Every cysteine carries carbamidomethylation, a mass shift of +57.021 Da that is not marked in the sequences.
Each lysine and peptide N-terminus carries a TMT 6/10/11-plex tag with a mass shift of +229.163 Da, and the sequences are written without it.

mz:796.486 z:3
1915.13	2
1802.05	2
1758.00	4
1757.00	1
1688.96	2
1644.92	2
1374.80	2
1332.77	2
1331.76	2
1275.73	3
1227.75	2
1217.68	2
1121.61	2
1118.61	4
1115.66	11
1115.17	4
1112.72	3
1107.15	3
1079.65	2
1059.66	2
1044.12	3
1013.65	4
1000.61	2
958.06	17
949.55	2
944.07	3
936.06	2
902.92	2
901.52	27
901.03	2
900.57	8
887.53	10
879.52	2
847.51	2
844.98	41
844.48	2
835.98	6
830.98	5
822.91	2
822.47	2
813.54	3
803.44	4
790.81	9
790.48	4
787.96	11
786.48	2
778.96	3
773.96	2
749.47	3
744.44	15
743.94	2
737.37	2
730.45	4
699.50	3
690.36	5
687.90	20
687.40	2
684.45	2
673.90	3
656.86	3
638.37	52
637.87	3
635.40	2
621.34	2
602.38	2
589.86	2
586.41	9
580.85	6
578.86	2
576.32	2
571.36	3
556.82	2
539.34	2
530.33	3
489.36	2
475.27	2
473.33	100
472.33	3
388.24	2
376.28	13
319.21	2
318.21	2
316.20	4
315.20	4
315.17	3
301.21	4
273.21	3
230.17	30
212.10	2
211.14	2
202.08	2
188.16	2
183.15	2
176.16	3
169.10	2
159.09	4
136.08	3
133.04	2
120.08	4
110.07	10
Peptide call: ASSTNLKDVLSNLIPK
Confidence in the match: almost certain
Modifications: only the fixed ones | Molecular formula: C98[13C]12H190N23[15N]3O31 | Calculated monoisotopic mass: 2386.4404 Da | Share of listed intensity explained: 72% | Bonds covered: 15 of 15 | Protein: Citrate synthase, mitochondrial (Cs, Q9CZU6) | Location: 28-43 | Protein's organism: Mus musculus | Cleavage: one end was not made by the enzyme | Residues the ladder does not order: none
Annotated peaks: 183.15 is int. IP-CO, 202.08 is int. SN, 211.14 is int. IP, 230.17 is tag ion, 273.21 is a1, 301.21 is b1, 315.17 is int. LSN, 376.28 is y1, 388.24 is b2, 473.33 is y2, 475.27 is b3, 576.32 is b4, 580.85 is b7++, 586.41 is y3, 638.37 is b8++, 687.90 is b9++, 690.36 is b5, 699.50 is y4, 744.44 is b10++, 778.96 is b11-H2O++, 787.96 is b11++, 790.48 is parent-H2O+++, 790.81 is parent-NH3+++, 803.44 is b6, 813.54 is y5, 835.98 is b12-H2O++, 844.98 is b12++, 900.57 is y6, 901.52 is b13++, 949.55 is b14-NH3++, 958.06 is b14++, 1000.61 is y14++, 1013.65 is y7, 1044.12 is y15++, 1112.72 is y8, 1227.75 is y9, 1275.73 is b8, 1374.80 is b9, 1688.96 is b12, 1802.05 is b13, 1915.13 is b14

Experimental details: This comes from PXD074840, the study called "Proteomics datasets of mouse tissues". Biological source: Mus musculus. Tissue lysis in RIPA, acetone precipitation, trypsin digestion, TMT11plex labelling, ZIC-HILIC glycopeptide enrichment; Vanquish Neo nanoLC, Orbitrap Exploris 240, DDA stepped HCD. Recorded for this sample: strain: C57BL/6N; sex: male and female mixed in TMT set. The proteins had been digested by trypsin. Note that the data were acquired on Orbitrap Exploris 240 with HCD fragmentation.